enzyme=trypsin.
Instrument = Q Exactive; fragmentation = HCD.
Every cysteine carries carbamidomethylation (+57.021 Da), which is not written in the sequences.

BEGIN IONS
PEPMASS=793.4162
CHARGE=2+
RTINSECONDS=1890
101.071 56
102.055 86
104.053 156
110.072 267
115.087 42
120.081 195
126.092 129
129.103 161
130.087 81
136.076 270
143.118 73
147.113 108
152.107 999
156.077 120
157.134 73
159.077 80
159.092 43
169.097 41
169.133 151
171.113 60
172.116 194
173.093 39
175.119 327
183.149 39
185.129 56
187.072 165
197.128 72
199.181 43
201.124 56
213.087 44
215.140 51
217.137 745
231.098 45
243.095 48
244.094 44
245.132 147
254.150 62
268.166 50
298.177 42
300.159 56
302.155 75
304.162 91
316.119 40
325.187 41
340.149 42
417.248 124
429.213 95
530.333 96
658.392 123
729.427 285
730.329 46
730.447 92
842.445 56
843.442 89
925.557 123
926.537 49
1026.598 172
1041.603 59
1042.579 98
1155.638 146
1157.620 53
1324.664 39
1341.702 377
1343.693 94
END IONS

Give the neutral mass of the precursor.
1584.818 Da, i.e. (m/z − 1.00728) × 2.

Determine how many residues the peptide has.
13 residues in total.

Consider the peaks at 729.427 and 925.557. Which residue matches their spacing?
The observed gap, 196.130, agrees with the residue mass of lysine (K) with crotonylation, 196.121.

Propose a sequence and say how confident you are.
MIGEETK(cr)AQILER
Posterior probability: 99%
Other possibilities: n/a

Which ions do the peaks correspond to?
Q immonium 101.071
E immonium 102.055
M immonium 104.053
y1 175.119
a2 217.137
b2 245.132
int(IGE) 300.159
b3 302.155
y2 304.162
y3 417.248
b7²⁺ 429.213
y4 530.333
y5 658.392
y6 729.427
y7 925.557
y8 1026.598
y9 1155.638
y11-NH3 1324.664
y11 1341.702

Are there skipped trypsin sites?
Missed sites: 0.

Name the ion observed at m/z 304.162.
At m/z 304.162 the ion is y2, which denotes the last 2 residues (ER), charge 1+.

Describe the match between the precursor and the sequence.
The calculated m/z equals 793.4163; accordingly, the error equals -0.2 ppm.

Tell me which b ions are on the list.
b2, b3 and b7.